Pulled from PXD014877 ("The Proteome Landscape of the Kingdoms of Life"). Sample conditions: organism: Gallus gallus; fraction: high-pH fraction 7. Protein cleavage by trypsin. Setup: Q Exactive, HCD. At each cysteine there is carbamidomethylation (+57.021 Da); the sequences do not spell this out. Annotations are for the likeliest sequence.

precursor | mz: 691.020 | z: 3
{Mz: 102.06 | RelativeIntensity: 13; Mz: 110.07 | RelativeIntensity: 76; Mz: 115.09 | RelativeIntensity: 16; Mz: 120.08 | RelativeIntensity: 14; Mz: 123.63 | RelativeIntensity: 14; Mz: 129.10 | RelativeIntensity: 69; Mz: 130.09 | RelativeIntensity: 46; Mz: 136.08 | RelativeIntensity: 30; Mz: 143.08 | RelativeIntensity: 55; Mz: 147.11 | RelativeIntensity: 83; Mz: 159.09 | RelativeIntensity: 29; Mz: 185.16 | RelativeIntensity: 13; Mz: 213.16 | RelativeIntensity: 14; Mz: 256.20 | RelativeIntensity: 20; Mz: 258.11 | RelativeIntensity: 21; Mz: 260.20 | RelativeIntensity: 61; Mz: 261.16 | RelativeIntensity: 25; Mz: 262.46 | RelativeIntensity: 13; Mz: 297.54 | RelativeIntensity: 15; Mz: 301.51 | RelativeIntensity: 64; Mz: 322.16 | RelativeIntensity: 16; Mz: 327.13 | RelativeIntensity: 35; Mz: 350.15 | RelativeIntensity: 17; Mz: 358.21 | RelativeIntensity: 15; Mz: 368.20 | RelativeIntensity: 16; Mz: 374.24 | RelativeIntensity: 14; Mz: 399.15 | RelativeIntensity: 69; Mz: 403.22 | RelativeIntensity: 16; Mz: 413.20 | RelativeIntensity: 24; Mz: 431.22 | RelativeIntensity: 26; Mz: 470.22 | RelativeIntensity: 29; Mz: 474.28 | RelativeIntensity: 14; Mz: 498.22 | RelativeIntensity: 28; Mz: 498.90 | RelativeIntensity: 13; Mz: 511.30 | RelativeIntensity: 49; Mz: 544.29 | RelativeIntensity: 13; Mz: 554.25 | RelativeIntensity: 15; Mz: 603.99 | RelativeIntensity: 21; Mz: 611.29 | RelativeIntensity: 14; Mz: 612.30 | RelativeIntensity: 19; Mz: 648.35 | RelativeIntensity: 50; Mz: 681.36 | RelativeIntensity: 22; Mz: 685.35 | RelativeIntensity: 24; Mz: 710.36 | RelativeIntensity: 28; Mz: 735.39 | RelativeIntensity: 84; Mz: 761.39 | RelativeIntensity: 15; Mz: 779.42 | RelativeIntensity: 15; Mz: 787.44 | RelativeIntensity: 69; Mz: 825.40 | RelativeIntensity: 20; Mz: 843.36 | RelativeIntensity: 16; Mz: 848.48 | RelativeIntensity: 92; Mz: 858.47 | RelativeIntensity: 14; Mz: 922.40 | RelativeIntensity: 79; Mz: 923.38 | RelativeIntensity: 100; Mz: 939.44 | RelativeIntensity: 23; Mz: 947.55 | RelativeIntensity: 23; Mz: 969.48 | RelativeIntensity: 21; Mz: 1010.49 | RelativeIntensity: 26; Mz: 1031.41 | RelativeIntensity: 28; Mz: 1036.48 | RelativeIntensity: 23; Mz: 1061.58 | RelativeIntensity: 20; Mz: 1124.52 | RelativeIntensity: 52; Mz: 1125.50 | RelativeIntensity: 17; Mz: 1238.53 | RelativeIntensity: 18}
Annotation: [(848.48, "y7"), (735.39, "y6"), (147.11, "y1"), (922.40, "b8-NH3"), (110.07, "imm. H"), (399.15, "b3"), (129.10, "y1-H2O"), (787.44, "y14²⁺"), (260.20, "y2"), (1124.52, "b10"), (648.35, "y5"), (511.30, "y4"), (130.09, "y1-NH3"), (470.22, "b8²⁺"), (710.36, "b6"), (498.22, "b4"), (413.20, "b7²⁺"), (685.35, "p-NH3³⁺"), (947.55, "y8"), (939.44, "b8"), (681.36, "y12²⁺"), (1061.58, "y9"), (825.40, "b7"), (612.30, "b11²⁺"), (368.20, "y6²⁺"), (554.25, "b10-NH3²⁺"), (611.29, "b5"), (213.16, "internal-VL"), (374.24, "y3"), (185.16, "internal-VL-CO")]
Peptide call: CTHVLVDNANVLSHHNLK - 99%
PTMs: only the fixed ones
Elemental formula: C88H143N29O27S
Explained intensity: 60%
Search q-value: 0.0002
Protein: Poly [ADP-ribose] polymerase (PARP4, A0A8V0XGA9)
Protein positions: 43-60
Protein's organism: Gallus gallus
Measured neutral mass: 2070.038 Da
Residues the ladder does not order: C1-H3